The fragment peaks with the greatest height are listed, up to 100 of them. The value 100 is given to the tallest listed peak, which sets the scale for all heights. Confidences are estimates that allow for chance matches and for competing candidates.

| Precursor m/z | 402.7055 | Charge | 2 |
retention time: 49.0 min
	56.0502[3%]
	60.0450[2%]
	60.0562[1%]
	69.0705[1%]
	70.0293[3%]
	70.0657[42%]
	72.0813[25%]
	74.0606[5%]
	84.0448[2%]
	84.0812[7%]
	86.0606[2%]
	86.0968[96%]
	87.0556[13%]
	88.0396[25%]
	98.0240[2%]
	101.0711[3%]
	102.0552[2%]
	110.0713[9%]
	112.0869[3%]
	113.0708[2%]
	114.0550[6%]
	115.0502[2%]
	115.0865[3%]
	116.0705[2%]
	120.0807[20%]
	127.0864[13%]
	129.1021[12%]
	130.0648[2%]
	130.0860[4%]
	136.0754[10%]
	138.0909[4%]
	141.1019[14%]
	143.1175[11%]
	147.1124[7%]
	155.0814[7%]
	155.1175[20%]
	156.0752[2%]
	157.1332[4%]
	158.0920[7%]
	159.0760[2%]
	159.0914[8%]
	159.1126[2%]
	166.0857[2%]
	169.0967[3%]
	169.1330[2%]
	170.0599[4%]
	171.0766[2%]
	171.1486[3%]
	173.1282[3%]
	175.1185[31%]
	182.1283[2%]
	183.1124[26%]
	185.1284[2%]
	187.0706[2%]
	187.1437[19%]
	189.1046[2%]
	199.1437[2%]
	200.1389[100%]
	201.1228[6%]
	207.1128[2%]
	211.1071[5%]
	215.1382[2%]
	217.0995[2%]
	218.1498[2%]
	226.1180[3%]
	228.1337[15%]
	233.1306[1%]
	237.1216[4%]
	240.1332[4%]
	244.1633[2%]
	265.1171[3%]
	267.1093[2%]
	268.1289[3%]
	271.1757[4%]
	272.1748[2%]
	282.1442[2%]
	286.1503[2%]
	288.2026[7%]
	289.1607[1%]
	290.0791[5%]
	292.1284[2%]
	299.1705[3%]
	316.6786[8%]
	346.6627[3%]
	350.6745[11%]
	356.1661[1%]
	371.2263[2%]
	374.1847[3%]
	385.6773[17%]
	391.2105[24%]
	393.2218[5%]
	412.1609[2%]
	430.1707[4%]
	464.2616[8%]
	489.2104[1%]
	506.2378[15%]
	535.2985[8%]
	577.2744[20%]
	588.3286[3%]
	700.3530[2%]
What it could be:
1. NLADCLR (99%)
Elemental formula: C32H57N11O11S; Calculated mass: 803.3960 Da; Precursor error: +0.6 ppm; Intensity explained: 47%; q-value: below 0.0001; Protein's organism: Homo sapiens; Order not shown by the fragments: N1-L2
Identified fragments:
175.1185 → y1
288.2026 → y2
391.2105 → y3
506.2378 → y4
577.2744 → y5
228.1337 → b2
299.1705 → b3
158.0920 → y1-NH3
374.1847 → y3-NH3
489.2104 → y4-NH3
211.1071 → b2-NH3
282.1442 → b3-NH3
87.0556 → a1
200.1389 → a2
271.1757 → a3
157.1332 → internal-LA-CO
159.0760 → internal-AD-CO
185.1284 → internal-LA
187.0706 → internal-AD
189.1046 → internal-CL-CO
217.0995 → internal-CL
290.0791 → internal-ADC
86.0968 → imm L/I
88.0396 → imm D
112.0869 → imm R-NH3

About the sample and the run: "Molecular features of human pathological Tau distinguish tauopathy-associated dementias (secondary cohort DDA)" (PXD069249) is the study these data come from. The sample originates from Homo sapiens. Sample conditions: material: brain tissue, Brodmann area 39; extract: sarkosyl-insoluble fraction; clinical group: progressive supranuclear palsy. Digestion protease: trypsin. MS instrument: Q Exactive HF | fragmentation: HCD.